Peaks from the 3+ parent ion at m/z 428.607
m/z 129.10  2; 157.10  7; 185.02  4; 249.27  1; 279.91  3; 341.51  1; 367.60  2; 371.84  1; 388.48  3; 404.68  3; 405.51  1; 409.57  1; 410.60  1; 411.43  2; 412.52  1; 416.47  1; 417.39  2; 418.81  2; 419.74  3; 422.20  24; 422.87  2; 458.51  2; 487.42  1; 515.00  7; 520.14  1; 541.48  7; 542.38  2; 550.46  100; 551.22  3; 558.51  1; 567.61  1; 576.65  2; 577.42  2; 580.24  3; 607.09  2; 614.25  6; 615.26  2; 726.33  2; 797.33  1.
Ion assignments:
279.91 y5^2
458.51 y8^2 +NKD
515.00 y9^2 +L
550.46 y10^2 +A
185.02 b2 +AI
157.10 a2
422.20 precursor-18^3
Proposed peptides:
1) AIALNKDAVIKK [firm]
Mods: none; Elemental formula: C58H106N16O16; Share of listed intensity explained: 69%; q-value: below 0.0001; From protein: V-type proton ATPase subunit G (BEMITA_LOCUS2598, A0A9P0A0C9); Residues: 87-98; Precursor neutral mass: 1282.799 Da

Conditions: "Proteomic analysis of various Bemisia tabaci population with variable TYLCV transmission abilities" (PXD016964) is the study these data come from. The origin of the sample is Bemisia tabaci. Sample details: material: whole adult insects; medium: cotton seedlings. The proteins were cleaved with trypsin. For these measurements the instrument was LTQ Orbitrap Velos. Fragment tolerance: 0.5 m/z.